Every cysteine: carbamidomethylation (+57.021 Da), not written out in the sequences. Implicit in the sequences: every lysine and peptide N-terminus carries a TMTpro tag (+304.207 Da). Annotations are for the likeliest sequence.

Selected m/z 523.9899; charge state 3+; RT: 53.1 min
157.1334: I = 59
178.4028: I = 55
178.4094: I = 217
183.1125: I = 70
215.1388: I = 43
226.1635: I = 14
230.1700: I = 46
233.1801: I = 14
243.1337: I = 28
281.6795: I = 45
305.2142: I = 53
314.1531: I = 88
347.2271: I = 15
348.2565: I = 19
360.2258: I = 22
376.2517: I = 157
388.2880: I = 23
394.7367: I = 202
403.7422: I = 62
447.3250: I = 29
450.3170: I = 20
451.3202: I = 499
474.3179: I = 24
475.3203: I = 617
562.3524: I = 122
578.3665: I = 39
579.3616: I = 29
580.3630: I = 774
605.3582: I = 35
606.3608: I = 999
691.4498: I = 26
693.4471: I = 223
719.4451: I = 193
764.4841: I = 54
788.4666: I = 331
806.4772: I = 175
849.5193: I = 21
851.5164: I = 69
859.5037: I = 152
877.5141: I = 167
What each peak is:
- y1, 451.3202
- y1^2, 226.1635
- y2, 580.3630
- y3, 693.4471
- y3^2, 347.2271
- y4, 764.4841
- y5, 851.5164
- b1, 376.2517
- b2, 475.3203
- b3, 606.3608
- b4, 719.4451
- b5, 806.4772
- b6, 877.5141
- y2-18, 562.3524
- y2-18^2, 281.6795
- b5-18, 788.4666
- b6-18, 859.5037
- a1, 348.2565
- a2, 447.3250
- a3, 578.3665
- a4, 691.4498
- a6, 849.5193
- int(IE-28), 215.1388
- int(IE), 243.1337
- tag ion, 305.2142
Proposed peptide: AVMISAIEK (confidence 99%)
Mods: only the fixed ones
Bonds covered: 8 of 8
Protein match: Splicing factor 3B subunit 3 (SF3B3, Q15393)
Organism: Homo sapiens
Measured neutral mass: 1568.948 Da

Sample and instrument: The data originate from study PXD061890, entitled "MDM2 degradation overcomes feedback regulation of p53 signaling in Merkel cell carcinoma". The sample analysed here came from Homo sapiens. Proteins were cut into peptides with trypsin. Instrument = Orbitrap Fusion Lumos; fragmentation = HCD.